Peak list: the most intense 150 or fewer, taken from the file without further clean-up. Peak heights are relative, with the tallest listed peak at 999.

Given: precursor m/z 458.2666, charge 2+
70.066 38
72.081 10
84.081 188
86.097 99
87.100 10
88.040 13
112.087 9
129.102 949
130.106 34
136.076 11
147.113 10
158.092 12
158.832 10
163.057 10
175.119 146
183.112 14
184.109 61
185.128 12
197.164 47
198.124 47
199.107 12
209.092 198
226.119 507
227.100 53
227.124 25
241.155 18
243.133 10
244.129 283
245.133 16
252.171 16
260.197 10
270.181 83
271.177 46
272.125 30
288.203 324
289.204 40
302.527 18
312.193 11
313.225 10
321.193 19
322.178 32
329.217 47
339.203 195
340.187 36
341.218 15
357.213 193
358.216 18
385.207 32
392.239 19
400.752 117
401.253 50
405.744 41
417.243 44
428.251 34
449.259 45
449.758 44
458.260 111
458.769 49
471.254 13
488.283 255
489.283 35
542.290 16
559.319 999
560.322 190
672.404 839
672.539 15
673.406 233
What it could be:
* DKLAAELR	almost certain, 99%
Modified residues: none; Backbone bonds with an ion: 7 of 7; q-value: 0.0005; Protein's organism: Frankia alni; Measured neutral mass: 914.519 Da
Explained peaks:
y(1): 175.119
y(2): 288.203
y(3): 417.243
y(4): 488.283
y(5): 559.319
y(6): 672.404
y(7)(2+): 400.752
b(2): 244.129
b(3): 357.213
b(4): 428.251
y(1)-NH3: 158.092
y(2)-NH3: 271.177
y(4)-NH3: 471.254
y(5)-NH3: 542.290
y(7)-NH3(2+): 392.239
b(2)-H2O: 226.119
b(2)-NH3: 227.100
b(3)-H2O: 339.203
b(3)-NH3: 340.187
a(1): 88.040
a(3): 329.217
precursor-H2O(2+): 449.259
LA internal: 185.128
EL internal: 243.133
AAE internal: 272.125
KLA internal: 313.225
LAAE internal: 385.207
immonium K-NH3: 84.081
immonium L/I: 86.097
immonium R-NH3: 112.087
immonium L/I+i: 87.100
b(2)-H2O+i: 227.124
b(2)+i: 245.133
y(2)+i: 289.204
b(3)+i: 358.216
y(7)(2+)+i: 401.253
precursor-H2O(2+)+i: 449.758
y(4)+i: 489.283
y(5)+i: 560.322
y(6)+i: 673.406

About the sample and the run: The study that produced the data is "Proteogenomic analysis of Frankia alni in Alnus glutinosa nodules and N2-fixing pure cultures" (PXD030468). organism=Frankia alni. Recorded for this sample: strain: ACN14a. Proteins were digested with trypsin. Note that the instrument was Q Exactive HF.